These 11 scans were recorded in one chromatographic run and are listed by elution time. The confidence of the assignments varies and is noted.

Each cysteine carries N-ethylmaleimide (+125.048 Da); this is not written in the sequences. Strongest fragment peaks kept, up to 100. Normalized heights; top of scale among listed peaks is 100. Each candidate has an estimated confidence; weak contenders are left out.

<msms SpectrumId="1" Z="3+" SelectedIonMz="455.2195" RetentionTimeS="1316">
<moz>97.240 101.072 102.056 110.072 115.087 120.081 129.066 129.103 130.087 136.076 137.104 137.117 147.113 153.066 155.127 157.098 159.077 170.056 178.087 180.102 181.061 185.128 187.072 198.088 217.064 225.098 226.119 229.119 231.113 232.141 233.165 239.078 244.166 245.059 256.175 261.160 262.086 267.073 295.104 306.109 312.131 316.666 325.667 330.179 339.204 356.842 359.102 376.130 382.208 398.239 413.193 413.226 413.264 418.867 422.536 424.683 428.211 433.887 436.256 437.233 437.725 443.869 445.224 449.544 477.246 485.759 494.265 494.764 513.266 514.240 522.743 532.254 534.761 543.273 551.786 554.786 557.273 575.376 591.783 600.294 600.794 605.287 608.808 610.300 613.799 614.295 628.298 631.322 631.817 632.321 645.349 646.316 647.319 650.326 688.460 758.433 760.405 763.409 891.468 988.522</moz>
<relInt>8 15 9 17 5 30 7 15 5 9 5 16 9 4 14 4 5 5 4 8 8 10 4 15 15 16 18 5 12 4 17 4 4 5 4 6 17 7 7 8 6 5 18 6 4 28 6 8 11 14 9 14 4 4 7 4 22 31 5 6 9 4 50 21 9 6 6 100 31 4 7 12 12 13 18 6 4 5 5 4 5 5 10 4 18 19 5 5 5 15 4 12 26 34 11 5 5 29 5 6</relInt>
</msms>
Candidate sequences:
1) M(ox)NNPQLHDVNR(+10) - 99%
Assigned peaks:
101.07 → immonium Q
110.07 → immonium H
185.13 → y1+
198.09 → b2-CH4SO+
245.06 → b2-NH3+
262.09 → b2+
312.13 → b3-CH4SO+
325.67 → y5++
330.18 → y8+++
339.20 → internal PQL
359.10 → b3-NH3+
376.13 → b3+
382.21 → y6++
398.24 → y3+
433.89 → parent-CH4SO+++
437.23 → y7-H2O++
437.73 → y7-NH3++
449.54 → parent-NH3+++
485.76 → y8-H2O++
494.76 → y8++
513.27 → y4+
543.27 → y9-NH3++
551.79 → y9++
600.29 → y10-NH3++
600.79 → y10-NH3++ isotope
608.81 → y10++
632.32 → y5-H2O+
650.33 → y5+
763.41 → y6+
891.47 → y7+
988.52 → y8+

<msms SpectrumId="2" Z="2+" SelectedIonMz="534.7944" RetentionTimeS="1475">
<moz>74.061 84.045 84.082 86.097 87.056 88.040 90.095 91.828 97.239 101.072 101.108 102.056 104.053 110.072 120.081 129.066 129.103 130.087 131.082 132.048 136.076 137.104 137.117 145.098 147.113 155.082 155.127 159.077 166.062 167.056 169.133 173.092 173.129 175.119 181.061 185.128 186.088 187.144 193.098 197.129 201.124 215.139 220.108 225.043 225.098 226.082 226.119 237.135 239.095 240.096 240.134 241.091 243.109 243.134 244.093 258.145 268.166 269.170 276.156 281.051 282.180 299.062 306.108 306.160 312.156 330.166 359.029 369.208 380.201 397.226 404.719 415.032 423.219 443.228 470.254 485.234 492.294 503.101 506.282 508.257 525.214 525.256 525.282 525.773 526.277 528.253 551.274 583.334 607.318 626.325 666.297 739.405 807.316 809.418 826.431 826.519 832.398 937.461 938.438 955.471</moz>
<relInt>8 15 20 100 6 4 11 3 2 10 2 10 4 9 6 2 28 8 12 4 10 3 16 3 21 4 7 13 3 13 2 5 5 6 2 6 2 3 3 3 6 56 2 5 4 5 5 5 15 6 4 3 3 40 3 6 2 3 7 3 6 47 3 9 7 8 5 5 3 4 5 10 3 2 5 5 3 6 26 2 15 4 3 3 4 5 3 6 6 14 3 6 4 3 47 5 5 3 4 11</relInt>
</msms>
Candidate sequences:
1) IESLTQQNK(+8) - 95%
Assigned peaks:
74.06 → immonium T
84.05 → immonium E-H2O
86.10 → immonium L/I
87.06 → immonium N
101.07 → immonium Q
102.06 → immonium E
137.12 → y1-H2O+
155.13 → y1+
215.14 → a2+
243.13 → b2+
269.17 → y2+
312.16 → b3-H2O+
330.17 → b3+
380.20 → y3-NH3+
397.23 → y3+
404.72 → y7-H2O++
508.26 → y4-NH3+
525.28 → y4+
526.28 → parent-NH3++
626.33 → y5+
739.41 → y6+
809.42 → y7-NH3+

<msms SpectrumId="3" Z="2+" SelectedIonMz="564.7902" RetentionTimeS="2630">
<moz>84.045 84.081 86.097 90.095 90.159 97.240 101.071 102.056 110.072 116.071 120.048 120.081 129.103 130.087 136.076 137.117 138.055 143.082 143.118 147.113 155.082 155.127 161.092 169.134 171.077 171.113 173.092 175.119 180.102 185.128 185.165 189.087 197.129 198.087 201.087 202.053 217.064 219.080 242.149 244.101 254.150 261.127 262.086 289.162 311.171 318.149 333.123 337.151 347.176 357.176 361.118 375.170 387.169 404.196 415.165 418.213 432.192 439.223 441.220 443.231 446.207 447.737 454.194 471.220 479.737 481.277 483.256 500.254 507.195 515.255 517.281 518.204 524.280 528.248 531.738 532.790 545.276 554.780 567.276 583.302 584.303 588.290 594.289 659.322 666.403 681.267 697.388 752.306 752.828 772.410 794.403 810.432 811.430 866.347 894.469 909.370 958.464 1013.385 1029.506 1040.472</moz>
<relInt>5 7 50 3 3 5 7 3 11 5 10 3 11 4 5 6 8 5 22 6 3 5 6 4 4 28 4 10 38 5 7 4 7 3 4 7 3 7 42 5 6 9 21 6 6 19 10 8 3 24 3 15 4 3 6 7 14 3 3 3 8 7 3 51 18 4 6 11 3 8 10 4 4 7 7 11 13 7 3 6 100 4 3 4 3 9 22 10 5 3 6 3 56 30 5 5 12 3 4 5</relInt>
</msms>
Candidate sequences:
1) VNMSLNLGDR(+10) - 95%
Assigned peaks:
86.10 → immonium L/I
185.13 → y1+
333.12 → internal NMS
357.18 → y3+
404.20 → a4+
415.17 → b4-NH3+
432.19 → b4+
446.21 → internal NMSL
515.26 → y9++
517.28 → a5+
528.25 → b5-NH3+
545.28 → b5+
567.28 → y5-NH3+
584.30 → y5+
659.32 → b6+
697.39 → y6+
772.41 → b7+
1029.51 → y9+

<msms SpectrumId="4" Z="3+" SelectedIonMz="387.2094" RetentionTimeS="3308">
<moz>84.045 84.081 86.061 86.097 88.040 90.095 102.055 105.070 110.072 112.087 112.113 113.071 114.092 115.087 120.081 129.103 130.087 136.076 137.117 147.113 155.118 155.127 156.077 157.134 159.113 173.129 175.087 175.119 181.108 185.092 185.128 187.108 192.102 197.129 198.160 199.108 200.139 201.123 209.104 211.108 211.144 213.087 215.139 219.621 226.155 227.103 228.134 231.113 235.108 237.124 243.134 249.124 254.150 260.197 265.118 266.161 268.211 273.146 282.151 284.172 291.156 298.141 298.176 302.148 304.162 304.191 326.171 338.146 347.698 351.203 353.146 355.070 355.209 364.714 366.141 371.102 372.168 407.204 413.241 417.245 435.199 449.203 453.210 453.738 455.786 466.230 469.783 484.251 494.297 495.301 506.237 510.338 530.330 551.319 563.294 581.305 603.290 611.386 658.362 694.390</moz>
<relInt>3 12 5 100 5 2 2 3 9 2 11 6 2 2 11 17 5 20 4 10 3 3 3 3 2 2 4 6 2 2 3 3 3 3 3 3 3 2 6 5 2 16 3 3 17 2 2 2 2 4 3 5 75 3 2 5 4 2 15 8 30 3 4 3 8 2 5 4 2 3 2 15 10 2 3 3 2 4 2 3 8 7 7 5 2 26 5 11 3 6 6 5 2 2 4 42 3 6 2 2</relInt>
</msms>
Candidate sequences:
1) (+26)-INPDIPEAHK - 80%
2) anything else - 20%
Assigned peaks:
84.05 → immonium E-H2O
84.08 → immonium K-NH3
86.10 → immonium L/I
88.04 → immonium D
102.06 → immonium E
110.07 → immonium H
112.11 → a1+
129.10 → y1-H2O+
130.09 → y1-NH3+
147.11 → y1+
181.11 → internal AH-CO
185.09 → internal PD-CO
199.11 → internal PE-CO
209.10 → internal AH
211.14 → internal IP
213.09 → internal PD
226.16 → a2+
227.10 → internal PE
237.12 → b2-NH3+
254.15 → b2+
266.16 → y2-H2O+
282.15 → y5-H2O++
284.17 → y2+
291.16 → y5++
298.14 → internal PEA
326.17 → internal PDI
338.15 → internal EAH
347.70 → y6++
351.20 → b3+
355.21 → y3+
435.20 → internal PEAH
449.20 → b4-NH3+
453.74 → y8++
466.23 → b4+
484.25 → y4+
563.29 → y5-H2O+
581.31 → y5+
658.36 → b6-H2O+
694.39 → y6+

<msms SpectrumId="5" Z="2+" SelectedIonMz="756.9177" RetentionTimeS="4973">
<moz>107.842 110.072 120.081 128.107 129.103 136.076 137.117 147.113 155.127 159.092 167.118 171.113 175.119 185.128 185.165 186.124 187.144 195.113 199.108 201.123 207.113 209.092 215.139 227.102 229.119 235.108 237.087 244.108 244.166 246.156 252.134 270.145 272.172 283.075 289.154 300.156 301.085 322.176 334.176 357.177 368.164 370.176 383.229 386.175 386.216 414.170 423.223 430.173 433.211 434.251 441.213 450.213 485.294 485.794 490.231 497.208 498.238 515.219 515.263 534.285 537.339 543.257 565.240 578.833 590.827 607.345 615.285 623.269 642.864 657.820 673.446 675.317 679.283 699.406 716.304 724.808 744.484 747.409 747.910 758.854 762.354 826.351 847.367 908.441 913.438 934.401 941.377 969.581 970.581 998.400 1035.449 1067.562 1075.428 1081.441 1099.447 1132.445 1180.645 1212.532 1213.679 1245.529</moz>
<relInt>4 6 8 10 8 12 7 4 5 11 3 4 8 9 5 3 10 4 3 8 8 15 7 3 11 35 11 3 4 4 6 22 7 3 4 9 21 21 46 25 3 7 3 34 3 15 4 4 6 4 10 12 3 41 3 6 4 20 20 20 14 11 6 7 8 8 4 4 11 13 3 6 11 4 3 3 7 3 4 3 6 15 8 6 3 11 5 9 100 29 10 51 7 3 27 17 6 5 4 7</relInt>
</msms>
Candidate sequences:
1) DLAGWPEAK(+8)PAAIR(+10) - 99%
Assigned peaks:
159.09 → immonium W
167.12 → y1-H2O+
185.13 → y1+
201.12 → a2+
229.12 → b2+
300.16 → b3+
357.18 → b4+
434.25 → internal PEAK(+8)
485.79 → y9++
515.26 → a5+
537.34 → y5+
543.26 → b5+
578.83 → y10++
607.35 → y11++
642.86 → y12++
673.45 → y6+
699.41 → y13++
744.48 → y7+
747.91 → parent-H2O++
970.58 → y9+
1213.68 → y11+

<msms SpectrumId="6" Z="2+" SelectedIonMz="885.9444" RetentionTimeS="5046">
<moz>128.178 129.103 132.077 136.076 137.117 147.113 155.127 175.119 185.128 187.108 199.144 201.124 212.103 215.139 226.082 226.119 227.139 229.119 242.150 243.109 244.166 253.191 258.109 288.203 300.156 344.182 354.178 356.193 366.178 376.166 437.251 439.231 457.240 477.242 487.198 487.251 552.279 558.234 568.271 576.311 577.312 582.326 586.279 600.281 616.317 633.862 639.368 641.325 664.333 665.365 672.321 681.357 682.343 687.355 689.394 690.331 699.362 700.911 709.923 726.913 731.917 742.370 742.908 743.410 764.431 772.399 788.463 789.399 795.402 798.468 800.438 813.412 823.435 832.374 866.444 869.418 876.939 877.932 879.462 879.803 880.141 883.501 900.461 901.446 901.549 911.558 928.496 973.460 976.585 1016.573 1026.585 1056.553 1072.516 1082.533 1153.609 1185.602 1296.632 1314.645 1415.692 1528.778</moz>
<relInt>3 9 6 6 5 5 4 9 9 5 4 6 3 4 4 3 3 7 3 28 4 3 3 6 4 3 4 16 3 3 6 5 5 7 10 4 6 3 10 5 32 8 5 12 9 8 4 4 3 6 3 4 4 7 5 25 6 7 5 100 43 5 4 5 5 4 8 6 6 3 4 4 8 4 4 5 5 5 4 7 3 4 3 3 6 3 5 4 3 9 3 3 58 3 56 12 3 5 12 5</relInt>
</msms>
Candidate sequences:
1) NQLTQ(deam)LPADVPETESK - 99%
Assigned peaks:
129.10 → y1-H2O+
147.11 → y1+
226.08 → b2-NH3+
243.11 → b2+
344.18 → internal LTQ(deam)
356.19 → b3+
439.23 → b4-H2O+
457.24 → b4+
568.27 → b5-H2O+
586.28 → b5+
672.32 → y6-H2O+
681.36 → b6-H2O+
682.34 → b6-NH3+
690.33 → y6+
699.36 → b6+
789.40 → y7+
876.94 → parent-H2O++
1072.52 → y10+
1185.60 → y11+
1296.63 → y12-H2O+
1314.65 → y12+
1415.69 → y13+
1528.78 → y14+

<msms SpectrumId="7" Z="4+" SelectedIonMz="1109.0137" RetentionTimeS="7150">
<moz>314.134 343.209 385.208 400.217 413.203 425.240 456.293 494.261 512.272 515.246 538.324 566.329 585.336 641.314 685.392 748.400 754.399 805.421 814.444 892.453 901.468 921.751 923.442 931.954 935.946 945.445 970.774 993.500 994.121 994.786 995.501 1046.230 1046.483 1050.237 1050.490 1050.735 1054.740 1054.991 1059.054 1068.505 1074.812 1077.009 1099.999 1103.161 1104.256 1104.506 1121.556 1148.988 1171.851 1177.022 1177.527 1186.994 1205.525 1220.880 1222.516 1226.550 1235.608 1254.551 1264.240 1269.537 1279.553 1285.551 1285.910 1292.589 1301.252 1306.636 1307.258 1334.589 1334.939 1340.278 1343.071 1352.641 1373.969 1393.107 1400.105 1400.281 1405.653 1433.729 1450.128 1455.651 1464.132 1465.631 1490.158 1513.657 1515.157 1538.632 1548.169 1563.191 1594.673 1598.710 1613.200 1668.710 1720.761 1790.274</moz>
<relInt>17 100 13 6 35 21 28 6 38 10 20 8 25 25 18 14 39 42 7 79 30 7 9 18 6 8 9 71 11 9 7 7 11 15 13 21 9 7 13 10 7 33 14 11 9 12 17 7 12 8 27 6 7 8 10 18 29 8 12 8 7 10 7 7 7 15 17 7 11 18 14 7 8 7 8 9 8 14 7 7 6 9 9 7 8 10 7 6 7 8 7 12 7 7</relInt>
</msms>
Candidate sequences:
1) TDPVVELFPDEENEDRHNM(ox)SPTPPSQFANQTSGYEIPAR as its M+2 isotope - 95%
Assigned peaks:
314.13 → b3+
343.21 → y3+
385.21 → a4+
413.20 → b4+
425.24 → internal PVVE
456.29 → y4+
494.26 → b5-H2O+
512.27 → b5+
538.32 → internal PVVEL
585.34 → y5+
641.31 → b6+
685.39 → internal PVVELF
748.40 → y6+
754.40 → b7+
805.42 → y7+
892.45 → y8+
901.47 → b8+
921.75 → b24+++
923.44 → y17-NH3++
931.95 → y17++
993.50 → y9+
1104.26 → parent-NH3++++
1104.51 → parent-NH3++++ isotope
1121.56 → y10+
1177.53 → y31+++
1226.55 → y32+++
1235.61 → y11+
1264.24 → y33+++
1306.64 → y12+
1307.26 → y34+++
1340.28 → y35+++
1405.65 → y37+++
1563.19 → b27++
1598.71 → b28++

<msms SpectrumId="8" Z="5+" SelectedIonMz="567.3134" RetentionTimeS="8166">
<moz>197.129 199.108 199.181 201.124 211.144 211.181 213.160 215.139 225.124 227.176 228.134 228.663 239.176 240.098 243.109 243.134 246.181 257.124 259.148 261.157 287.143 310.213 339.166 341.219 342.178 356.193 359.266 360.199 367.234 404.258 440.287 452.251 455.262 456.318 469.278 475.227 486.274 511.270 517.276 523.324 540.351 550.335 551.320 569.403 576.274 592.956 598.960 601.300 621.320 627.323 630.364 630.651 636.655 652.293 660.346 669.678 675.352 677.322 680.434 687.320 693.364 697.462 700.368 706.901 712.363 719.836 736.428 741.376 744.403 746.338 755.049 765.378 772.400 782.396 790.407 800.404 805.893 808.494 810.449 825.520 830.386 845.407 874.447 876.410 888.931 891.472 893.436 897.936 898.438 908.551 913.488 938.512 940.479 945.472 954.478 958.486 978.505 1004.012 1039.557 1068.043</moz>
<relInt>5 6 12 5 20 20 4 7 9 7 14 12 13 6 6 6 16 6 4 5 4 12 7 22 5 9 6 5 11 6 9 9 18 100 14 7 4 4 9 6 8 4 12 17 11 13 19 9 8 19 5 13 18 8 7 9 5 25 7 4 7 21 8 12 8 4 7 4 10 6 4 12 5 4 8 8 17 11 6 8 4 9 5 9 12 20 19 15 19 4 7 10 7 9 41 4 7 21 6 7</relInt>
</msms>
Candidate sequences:
1) M(ox)LHLFGDKLWSHEPSLVQQIPLVK as its M+1 isotope - 98%
Assigned peaks:
197.13 → b2-CH4SO+
228.66 → y4++
246.18 → y2+
310.21 → internal PLV
341.22 → internal LVQ
356.19 → internal VQQ
359.27 → y3+
456.32 → y4+
469.28 → internal LVQQ
511.27 → b4+
569.40 → y5+
598.96 → b15+++
636.66 → b16+++
669.68 → b17+++
680.43 → y6-NH3+
697.46 → y6+
712.36 → b18+++
741.38 → b12++
755.05 → b19+++
805.89 → b13++
808.49 → y7-NH3+
825.52 → y7+
830.39 → b7+
845.41 → b14-H2O++
888.93 → b15-H2O++
897.94 → b15++
898.44 → b15++ isotope
940.48 → b8-H2O+
945.47 → b16-H2O++
954.48 → b16++
958.49 → b8+
1004.01 → b17++
1068.04 → b18++

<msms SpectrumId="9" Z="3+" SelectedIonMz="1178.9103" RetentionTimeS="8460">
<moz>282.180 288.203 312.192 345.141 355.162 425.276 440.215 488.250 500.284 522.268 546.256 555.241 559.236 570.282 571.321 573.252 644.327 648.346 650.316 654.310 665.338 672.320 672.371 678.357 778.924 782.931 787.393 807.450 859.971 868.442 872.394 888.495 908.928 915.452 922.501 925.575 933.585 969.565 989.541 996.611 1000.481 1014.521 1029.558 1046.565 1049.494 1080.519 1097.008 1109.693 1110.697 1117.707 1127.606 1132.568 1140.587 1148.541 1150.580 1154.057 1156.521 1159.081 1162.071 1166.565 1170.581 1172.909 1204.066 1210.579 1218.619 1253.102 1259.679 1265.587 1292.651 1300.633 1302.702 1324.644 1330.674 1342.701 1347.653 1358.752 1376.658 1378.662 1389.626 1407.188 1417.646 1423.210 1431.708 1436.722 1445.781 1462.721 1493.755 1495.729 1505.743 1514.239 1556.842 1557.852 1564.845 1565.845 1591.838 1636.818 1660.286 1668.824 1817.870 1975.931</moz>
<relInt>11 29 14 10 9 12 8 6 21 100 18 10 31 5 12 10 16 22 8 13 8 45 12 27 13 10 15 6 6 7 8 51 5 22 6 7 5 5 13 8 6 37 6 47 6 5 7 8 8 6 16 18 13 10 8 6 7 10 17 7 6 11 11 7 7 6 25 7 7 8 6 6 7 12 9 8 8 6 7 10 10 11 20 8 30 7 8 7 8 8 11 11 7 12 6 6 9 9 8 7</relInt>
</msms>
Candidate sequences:
1) TLSGFSQTQM(ox)LPHTGYVYYSQIVQDTAPDLR as its M+2 isotope - 85%
2) anything else - 15%
Assigned peaks:
288.20 → y2+
345.14 → internal QDT
488.25 → b5-H2O+
500.28 → y4+
571.32 → y5+
672.37 → y6+
787.39 → y7+
915.45 → y8+
1014.52 → y9+
1127.61 → y10+
1162.07 → y20++
1210.58 → b11+
1218.62 → y21++
1300.63 → b23-H2O++
1342.70 → y12+
1347.65 → y23-NH3++
1505.74 → y13+
1514.24 → y26++
1668.82 → y14+

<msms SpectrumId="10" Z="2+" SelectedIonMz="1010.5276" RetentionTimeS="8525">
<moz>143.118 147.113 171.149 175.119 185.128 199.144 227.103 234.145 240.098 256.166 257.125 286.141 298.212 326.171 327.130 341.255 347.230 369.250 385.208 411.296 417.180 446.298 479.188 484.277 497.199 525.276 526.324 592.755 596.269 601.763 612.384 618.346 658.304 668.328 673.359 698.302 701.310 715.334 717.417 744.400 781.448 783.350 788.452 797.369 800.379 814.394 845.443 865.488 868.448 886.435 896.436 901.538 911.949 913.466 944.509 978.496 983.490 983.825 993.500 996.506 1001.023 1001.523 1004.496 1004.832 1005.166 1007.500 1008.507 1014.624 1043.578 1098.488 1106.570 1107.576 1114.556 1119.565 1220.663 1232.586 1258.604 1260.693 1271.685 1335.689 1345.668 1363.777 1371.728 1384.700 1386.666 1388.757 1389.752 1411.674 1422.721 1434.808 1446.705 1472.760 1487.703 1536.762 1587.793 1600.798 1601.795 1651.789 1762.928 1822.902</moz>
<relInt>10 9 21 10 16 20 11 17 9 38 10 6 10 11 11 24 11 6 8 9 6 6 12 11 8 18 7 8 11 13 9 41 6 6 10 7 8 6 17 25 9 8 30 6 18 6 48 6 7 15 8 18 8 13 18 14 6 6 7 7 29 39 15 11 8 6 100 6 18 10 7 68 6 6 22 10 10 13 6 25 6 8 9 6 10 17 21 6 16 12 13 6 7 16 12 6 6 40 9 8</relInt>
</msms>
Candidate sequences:
1) VVGIDNSDIVYTAM(ox)DIIR(+10) - 90%
Assigned peaks:
171.15 → a2+
185.13 → y1+
199.14 → b2+
256.17 → b3+
286.14 → internal GID
298.21 → y2+
341.26 → a4+
369.25 → b4+
385.21 → internal VGID
411.30 → y3+
484.28 → b5+
526.32 → y4+
668.33 → b7-NH3+
673.36 → y5+
744.40 → y6+
781.45 → y7-CH4SO+
783.35 → b8-NH3+
800.38 → b8+
845.44 → y7+
896.44 → b9-NH3+
913.47 → b9+
944.51 → y8-CH4SO+
1001.52 → parent-H2O++
1008.51 → y8+
1043.58 → y9-CH4SO+
1107.58 → y9+
1220.66 → y10+
1271.69 → y11-CH4SO+
1335.69 → y11+
1422.72 → y12+
1472.76 → y13-CH4SO+
1536.76 → y13+
1587.79 → y14-CH4SO+
1651.79 → y14+

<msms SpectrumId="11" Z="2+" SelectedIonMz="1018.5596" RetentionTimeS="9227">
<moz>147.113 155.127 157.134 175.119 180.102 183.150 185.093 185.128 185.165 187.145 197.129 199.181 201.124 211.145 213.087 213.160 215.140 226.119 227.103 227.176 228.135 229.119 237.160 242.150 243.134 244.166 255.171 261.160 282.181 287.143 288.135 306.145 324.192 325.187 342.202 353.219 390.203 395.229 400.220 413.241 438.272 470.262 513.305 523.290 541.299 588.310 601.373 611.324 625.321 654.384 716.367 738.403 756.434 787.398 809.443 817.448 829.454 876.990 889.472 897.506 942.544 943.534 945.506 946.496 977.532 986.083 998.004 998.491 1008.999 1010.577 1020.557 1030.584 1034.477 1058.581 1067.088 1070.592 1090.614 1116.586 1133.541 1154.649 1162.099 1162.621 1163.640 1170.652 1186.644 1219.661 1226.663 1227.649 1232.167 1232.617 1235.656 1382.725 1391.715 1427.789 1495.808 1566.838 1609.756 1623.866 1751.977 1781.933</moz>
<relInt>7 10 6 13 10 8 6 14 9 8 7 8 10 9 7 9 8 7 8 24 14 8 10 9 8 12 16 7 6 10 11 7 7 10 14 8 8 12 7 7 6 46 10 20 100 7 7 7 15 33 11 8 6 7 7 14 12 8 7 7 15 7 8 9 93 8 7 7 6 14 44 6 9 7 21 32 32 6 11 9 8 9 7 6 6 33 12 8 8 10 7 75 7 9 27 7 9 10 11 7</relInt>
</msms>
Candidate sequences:
1) (ac)-LVSAGAIYELPAALTYDVK - 85%
2) anything else - 15%
Assigned peaks:
147.11 → y1+
157.13 → internal AI-CO
183.15 → internal LP-CO
185.13 → internal AI
187.15 → internal LT-CO
197.13 → internal LT-H2O
211.15 → internal LP
215.14 → internal LT
227.18 → a2+
237.16 → b2-H2O+
242.15 → internal GAI
243.13 → internal EL
255.17 → b2+
282.18 → internal LPA
324.19 → b3-H2O+
342.20 → b3+
353.22 → internal LPAA
395.23 → b4-H2O+
413.24 → b4+
470.26 → b5+
513.31 → a6+
523.29 → b6-H2O+
541.30 → b6+
625.32 → y5+
654.38 → b7+
738.40 → y6+
809.44 → y7+
817.45 → b8+
946.50 → b9+
977.53 → y9+
1090.61 → y10+
1219.66 → y11+
1382.73 → y12+
1495.81 → y13+
1566.84 → y14+
1623.87 → y15+
1781.93 → y17+

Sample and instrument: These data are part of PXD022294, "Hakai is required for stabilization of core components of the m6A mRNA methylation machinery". The sample is from Drosophila melanogaster. The sample was digested using trypsin. The fragmentation method was HCD, and the measurements were made on Q Exactive Plus.